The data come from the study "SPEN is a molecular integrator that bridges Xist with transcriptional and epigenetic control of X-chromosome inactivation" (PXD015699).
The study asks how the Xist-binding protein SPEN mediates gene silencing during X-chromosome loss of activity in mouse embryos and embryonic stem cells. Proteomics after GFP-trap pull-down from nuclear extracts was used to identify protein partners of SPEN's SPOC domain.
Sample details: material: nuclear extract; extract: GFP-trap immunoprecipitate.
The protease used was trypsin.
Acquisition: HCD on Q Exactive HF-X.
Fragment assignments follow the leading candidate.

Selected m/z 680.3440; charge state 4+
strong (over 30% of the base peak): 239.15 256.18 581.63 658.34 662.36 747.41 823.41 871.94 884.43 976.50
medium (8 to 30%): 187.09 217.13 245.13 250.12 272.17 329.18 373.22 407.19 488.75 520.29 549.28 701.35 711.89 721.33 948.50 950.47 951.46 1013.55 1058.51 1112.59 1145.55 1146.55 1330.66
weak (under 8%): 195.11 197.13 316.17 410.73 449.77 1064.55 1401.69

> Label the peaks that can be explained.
{"int(PP)": 195.11, "b4-NH3++": 217.13, "b2-NH3": 239.15, "int(PF)": 245.13, "b2": 256.18, "y2": 272.17, "int(PFA)": 316.17, "y5++": 329.18, "y3": 373.22, "int(PPPD)": 407.19, "y7++": 449.77, "b8++": 488.75, "y4": 520.29, "y14+++": 549.28, "y15+++": 581.63, "b6": 662.36, "y12++": 701.35, "int(PPPDWQ)": 721.33, "y14++": 823.41, "y15++": 871.94, "a8": 948.50, "b8": 976.50, "y8": 1013.55, "y11": 1330.66, "y12": 1401.69}

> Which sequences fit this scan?
VRPPPDWQPPFACDVDKLHFTPR
Confidence: very strong